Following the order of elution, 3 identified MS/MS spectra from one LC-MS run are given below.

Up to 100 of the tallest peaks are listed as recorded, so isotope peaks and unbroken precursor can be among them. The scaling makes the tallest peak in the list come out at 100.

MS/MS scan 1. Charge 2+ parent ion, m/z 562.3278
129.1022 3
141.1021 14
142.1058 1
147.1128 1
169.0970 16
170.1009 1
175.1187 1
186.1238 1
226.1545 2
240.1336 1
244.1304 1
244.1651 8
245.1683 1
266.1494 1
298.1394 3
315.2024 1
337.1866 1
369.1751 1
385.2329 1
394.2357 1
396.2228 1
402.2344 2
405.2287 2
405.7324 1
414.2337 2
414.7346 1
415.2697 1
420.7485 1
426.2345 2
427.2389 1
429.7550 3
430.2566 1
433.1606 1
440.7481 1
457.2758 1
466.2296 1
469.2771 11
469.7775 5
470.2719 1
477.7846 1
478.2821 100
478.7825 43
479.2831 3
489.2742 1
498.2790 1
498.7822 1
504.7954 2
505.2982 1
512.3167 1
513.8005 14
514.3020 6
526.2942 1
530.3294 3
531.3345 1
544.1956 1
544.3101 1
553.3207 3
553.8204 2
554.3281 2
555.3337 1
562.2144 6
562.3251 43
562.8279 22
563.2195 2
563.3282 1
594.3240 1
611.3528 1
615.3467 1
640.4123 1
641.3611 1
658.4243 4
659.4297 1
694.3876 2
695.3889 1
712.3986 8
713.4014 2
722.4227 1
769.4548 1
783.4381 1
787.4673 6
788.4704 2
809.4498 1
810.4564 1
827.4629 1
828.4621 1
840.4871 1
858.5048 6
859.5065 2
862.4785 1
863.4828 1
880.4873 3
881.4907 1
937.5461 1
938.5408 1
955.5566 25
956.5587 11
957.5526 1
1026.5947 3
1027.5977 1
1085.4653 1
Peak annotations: 129.1022 (y1-H2O), 141.1021 (a2), 142.1058 (a2 iso1), 147.1128 (y1), 169.0970 (b2), 170.1009 (b2 iso1), 226.1545 (y2-H2O), 240.1336 (internal APA), 244.1651 (y2), 245.1683 (y2 iso1), 266.1494 (b3), 298.1394 (internal PAE), 315.2024 (y3), 337.1866 (b4), 369.1751 (internal APAE), 385.2329 (y7-H2O++), 394.2357 (y7++), 396.2228 (b8-H2O++), 402.2344 (y4), 405.2287 (b8++), 405.7324 (b8++ iso1), 420.7485 (y8-H2O++), 426.2345 (internal PAEK), 427.2389 (internal PAEK iso1), 429.7550 (y8++), 430.2566 (y8++ iso1), 440.7481 (b9++), 457.2758 (internal AEKK), 466.2296 (b5), 469.2771 (y9-H2O++), 469.7775 (y9-H2O++ iso1), 478.2821 (y9++), 478.7825 (y9++ iso1), 479.2831 (y9++ iso2), 489.2742 (b10++), 504.7954 (y10-H2O++), 505.2982 (y10-H2O++ iso1), 512.3167 (y5-H2O), 513.8005 (y10++), 514.3020 (y10++ iso1), 530.3294 (y5), 531.3345 (y5 iso1), 553.3207 (parent-H2O++), 553.8204 (parent-H2O++ iso1), 554.3281 (internal PAEKK), 555.3337 (internal PAEKK iso1), 562.3251 (parent++), 562.8279 (parent++ iso1), 563.3282 (parent++ iso2), 594.3240 (b6), 640.4123 (y6-H2O), 641.3611 (internal PAEKKS), 658.4243 (y6), 659.4297 (y6 iso1), 722.4227 (b7), 769.4548 (y7-H2O), 787.4673 (y7), 788.4704 (y7 iso1), 809.4498 (b8), 810.4564 (b8 iso1), 840.4871 (y8-H2O), 858.5048 (y8), 859.5065 (y8 iso1), 862.4785 (b9-H2O), 863.4828 (b9-H2O iso1), 880.4873 (b9), 881.4907 (b9 iso1), 937.5461 (y9-H2O), 955.5566 (y9), 956.5587 (y9 iso1), 1026.5947 (y10), 1027.5977 (y10 iso1)
Possible identities:
#1 PAPAEKKSAPK, 99%
Modified residues: none; Error: +1.2 ppm; Explained intensity: 92%; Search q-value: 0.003; Order not shown by the fragments: none

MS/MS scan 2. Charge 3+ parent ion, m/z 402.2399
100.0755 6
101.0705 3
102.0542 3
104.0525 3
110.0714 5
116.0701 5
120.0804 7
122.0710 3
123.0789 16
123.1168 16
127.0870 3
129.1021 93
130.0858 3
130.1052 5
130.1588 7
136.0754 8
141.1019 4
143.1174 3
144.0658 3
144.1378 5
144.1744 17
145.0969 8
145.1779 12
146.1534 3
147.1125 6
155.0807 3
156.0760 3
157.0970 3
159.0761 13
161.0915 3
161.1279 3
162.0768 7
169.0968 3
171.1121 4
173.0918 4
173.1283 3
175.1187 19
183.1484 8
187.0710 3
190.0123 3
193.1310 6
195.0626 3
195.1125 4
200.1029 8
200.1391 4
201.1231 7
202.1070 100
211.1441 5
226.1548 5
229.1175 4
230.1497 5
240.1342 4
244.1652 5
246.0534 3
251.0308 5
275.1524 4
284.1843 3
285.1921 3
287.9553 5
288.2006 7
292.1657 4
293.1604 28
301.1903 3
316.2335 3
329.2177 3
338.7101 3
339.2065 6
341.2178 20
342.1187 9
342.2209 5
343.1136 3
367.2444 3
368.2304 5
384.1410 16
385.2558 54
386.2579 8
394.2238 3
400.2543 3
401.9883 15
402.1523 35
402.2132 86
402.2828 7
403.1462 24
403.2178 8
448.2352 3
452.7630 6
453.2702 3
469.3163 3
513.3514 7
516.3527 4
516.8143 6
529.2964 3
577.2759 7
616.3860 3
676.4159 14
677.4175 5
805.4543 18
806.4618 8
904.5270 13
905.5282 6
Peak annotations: 102.0542 (Imm-E), 136.0754 (Imm-Y), 145.0969 (a2), 155.0807 (b2-H2O), 173.0918 (b2), 175.1187 (y1), 193.1310 (y3++), 288.2006 (y2), 301.1903 (b3), 329.2177 (internal TKV), 338.7101 (y5++), 367.2444 (y3-H2O), 368.2304 (y3-NH3), 385.2558 (y3), 386.2579 (y3 iso1), 394.2238 (y6-H2O++), 400.2543 (b4), 452.7630 (y7++), 513.3514 (y4), 516.8143 (y8++), 529.2964 (b5), 676.4159 (y5), 677.4175 (y5 iso1), 805.4543 (y6), 806.4618 (y6 iso1), 904.5270 (y7), 905.5282 (y7 iso1)
Possible identities:
#1 ATKVEYKPIR, 99%
Modified residues: none; Error: +0.3 ppm; Explained intensity: 23%; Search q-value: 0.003; Order not shown by the fragments: A1-T2

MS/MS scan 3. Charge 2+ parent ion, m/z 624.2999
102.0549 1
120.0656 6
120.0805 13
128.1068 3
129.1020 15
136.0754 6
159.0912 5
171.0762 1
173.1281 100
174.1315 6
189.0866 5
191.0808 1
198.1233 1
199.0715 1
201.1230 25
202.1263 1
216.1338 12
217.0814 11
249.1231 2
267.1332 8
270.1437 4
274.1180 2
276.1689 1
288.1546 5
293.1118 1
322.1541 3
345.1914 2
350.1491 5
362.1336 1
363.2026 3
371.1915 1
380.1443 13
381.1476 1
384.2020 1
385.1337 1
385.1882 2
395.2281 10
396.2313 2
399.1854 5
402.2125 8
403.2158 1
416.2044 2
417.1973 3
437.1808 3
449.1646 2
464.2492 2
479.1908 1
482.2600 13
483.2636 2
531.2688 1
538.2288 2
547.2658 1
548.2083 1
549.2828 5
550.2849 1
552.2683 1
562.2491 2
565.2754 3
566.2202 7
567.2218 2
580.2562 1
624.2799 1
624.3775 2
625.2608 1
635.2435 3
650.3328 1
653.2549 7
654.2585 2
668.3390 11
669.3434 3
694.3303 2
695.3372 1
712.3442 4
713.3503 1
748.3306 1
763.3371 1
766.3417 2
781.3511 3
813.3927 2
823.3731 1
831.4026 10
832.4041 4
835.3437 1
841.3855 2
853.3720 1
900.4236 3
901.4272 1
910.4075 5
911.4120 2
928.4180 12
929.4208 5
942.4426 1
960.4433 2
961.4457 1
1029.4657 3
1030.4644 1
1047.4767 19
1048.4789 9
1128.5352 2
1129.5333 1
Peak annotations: 102.0549 (y1-H2O), 120.0656 (y1), 120.0805 (Imm-F), 136.0754 (Imm-Y), 159.0912 (Imm-W), 173.1281 (a2), 174.1315 (a2 iso1), 189.0866 (internal SE-CO), 198.1233 (internal SK-H2O), 199.0715 (internal SE-H2O), 201.1230 (b2), 202.1263 (b2 iso1), 216.1338 (internal SK), 217.0814 (internal SE), 249.1231 (y2-H2O), 267.1332 (y2), 270.1437 (b3-H2O), 274.1180 (internal WS), 276.1689 (internal KF), 288.1546 (b3), 293.1118 (internal EY), 322.1541 (internal YW-CO), 345.1914 (internal SKF-H2O), 350.1491 (internal YW), 362.1336 (internal SEY-H2O), 363.2026 (internal SKF), 380.1443 (internal SEY), 381.1476 (internal SEY iso1), 384.2020 (internal WSK-H2O), 395.2281 (y3), 396.2313 (y3 iso1), 399.1854 (b4-H2O), 402.2125 (internal WSK), 403.2158 (internal WSK iso1), 416.2044 (y6++), 417.1973 (b4), 437.1808 (internal YWS), 464.2492 (y4-H2O), 479.1908 (internal EYW), 482.2600 (y4), 483.2636 (y4 iso1), 549.2828 (internal WSKF), 550.2849 (internal WSKF iso1), 552.2683 (a5), 562.2491 (b5-H2O), 565.2754 (internal YWSK), 566.2202 (internal SEYW), 567.2218 (internal SEYW iso1), 580.2562 (b5), 650.3328 (y5-H2O), 668.3390 (y5), 669.3434 (y5 iso1), 748.3306 (b6-H2O), 766.3417 (b6), 813.3927 (y6-H2O), 831.4026 (y6), 832.4041 (y6 iso1), 853.3720 (b7), 942.4426 (y7-H2O), 960.4433 (y7), 961.4457 (y7 iso1), 1029.4657 (y8-H2O), 1030.4644 (y8-H2O iso1), 1047.4767 (y8), 1048.4789 (y8 iso1), 1128.5352 (b9), 1129.5333 (b9 iso1)
Possible identities:
#1 SISEYWSKFT, 99%
Modified residues: none; Error: -1.4 ppm; Explained intensity: 81%; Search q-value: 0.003; Order not shown by the fragments: S1-I2

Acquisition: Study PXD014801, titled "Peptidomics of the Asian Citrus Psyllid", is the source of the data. Species: Diaphorina citri. The study develops methods to extract endogenous peptides from the Asian citrus psyllid, the insect vector of the bacteria causing Huanglongbing, and describes its native peptidome with a focus on candidate neuropeptides. Phenol, chloroform/methanol and TCA/acetone extraction methods were compared. The peptides went into the measurement without being digested by a protease. Note that the instrument was Orbitrap Fusion Lumos.